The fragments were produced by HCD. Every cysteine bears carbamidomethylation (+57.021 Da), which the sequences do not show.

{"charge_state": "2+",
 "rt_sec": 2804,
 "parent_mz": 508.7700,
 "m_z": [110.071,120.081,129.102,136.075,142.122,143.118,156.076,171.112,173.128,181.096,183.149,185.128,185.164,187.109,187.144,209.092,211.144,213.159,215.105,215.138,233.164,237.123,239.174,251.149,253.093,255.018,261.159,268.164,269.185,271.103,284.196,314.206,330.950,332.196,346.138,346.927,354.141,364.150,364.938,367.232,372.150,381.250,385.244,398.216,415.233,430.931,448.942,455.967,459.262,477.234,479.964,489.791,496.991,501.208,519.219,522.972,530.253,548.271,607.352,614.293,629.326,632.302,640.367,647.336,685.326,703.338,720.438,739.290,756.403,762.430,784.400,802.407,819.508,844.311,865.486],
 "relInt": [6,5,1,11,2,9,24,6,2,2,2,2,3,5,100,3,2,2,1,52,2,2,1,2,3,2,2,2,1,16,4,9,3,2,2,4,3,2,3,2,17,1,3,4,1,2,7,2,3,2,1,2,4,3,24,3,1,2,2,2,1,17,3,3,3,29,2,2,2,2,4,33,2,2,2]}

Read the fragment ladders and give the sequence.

The precursor m/z of 508.7700 at charge 2+ translates to a neutral mass of 1015.525 Da.

Beginning at water plus a proton (19.018), read the y ions from the C-terminus:
y1 156.076: +137.058 = H
y2 271.103: +115.027 = D
y3 372.150: +101.047 = T
y4 519.219: +147.069 = F
y5 632.302: +113.083 = L/I
y6 703.338: +71.036 = A
y7 802.407: +99.069 = V
What remains between the final y ion and the whole peptide (MH+)? 214.13 = perhaps L/I + T (order unknown)

The b ladder begins at 1.007 (a proton) and is read from the N-terminus:
b2 215.138: +214.131 = perhaps L/I + T (order unknown)
b3 314.206: +99.068 = V
b4 385.244: +71.038 = A

Combined: [214.131 Da]VALFTDH. These steps give only the mass of each gap. I and L are not distinguished.

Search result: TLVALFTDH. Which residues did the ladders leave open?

214.131 = TL (calculated 214.132)
Whole peptide: calculated 1015.534 Da, measured 1015.525.

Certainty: fairly high
Assignments:
| m/z | ion |
|---|---|
| 156.08 | y1 |
| 271.10 | y2 |
| 372.15 | y3 |
| 519.22 | y4 |
| 632.30 | y5 |
| 703.34 | y6 |
| 802.41 | y7 |
| 215.14 | b2 |
| 314.21 | b3 |
| 385.24 | b4 |
| 253.09 | y2-H2O |
| 354.14 | y3-H2O |
| 501.21 | y4-H2O |
| 614.29 | y5-H2O |
| 685.33 | y6-H2O |
| 784.40 | y7-H2O |
| 367.23 | b4-H2O |
| 187.14 | a2 |
| 143.12 | int. VA-CO |
| 171.11 | int. VA |
| 185.13 | int. AL |
| 185.16 | int. LV-CO |
| 213.16 | int. LV |
| 233.16 | int. LF-CO |
| 261.16 | int. LF |
| 284.20 | int. LVA |
| 332.20 | int. ALF |
| 346.14 | int. FTD-H2O |
| 364.15 | int. FTD |
| 477.23 | int. LFTD |
| 110.07 | Imm-H |
| 120.08 | Imm-F |